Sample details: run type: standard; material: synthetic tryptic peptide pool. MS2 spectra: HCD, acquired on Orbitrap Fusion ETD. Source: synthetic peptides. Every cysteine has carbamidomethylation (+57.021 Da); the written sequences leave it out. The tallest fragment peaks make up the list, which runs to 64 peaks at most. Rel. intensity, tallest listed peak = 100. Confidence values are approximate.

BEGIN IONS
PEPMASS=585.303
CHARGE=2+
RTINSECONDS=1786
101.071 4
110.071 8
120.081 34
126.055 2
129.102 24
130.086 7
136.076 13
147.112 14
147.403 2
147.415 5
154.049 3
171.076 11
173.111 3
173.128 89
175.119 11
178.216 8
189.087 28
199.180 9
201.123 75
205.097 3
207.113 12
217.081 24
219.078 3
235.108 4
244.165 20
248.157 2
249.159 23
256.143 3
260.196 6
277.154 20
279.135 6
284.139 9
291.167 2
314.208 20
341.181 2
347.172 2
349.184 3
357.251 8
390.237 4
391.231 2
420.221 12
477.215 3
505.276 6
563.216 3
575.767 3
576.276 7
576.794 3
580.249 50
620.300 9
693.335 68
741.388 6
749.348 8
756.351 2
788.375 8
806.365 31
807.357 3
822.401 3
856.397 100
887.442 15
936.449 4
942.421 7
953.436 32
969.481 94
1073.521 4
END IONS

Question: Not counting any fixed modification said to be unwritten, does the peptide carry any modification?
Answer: None to report.

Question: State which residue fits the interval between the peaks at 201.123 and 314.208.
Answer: The two peaks differ by 113.085; this matches leucine or isoleucine (L/I), residue mass 113.084.

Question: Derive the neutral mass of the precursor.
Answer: The calculation (m/z − 1.00728) × 2 returns 1168.591 Da.

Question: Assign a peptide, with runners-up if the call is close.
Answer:
  TVIYICASSR: 0.99

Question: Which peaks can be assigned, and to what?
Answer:
m/z 136.076: Y immonium
m/z 173.128: a2
m/z 175.119: y1
m/z 201.123: b2
m/z 249.159: IY-CO internal
m/z 277.154: IY internal
m/z 314.208: b3
m/z 347.172: y6^2+
m/z 349.184: y3
m/z 390.237: IYI internal
m/z 420.221: y4
m/z 563.216: y5-NH3
m/z 576.794: precursor-NH3^2+
m/z 580.249: y5
m/z 693.335: y6
m/z 856.397: y7
m/z 969.481: y8
Further peaks fit a co-eluting peptide: SEFGEDNFPK/2 at m/z 585.26, with y1 147.112, b2 217.081, y2 244.165, y3 391.231, y4 505.276, y5 620.300, y6 749.348, y7 806.365, y8 953.436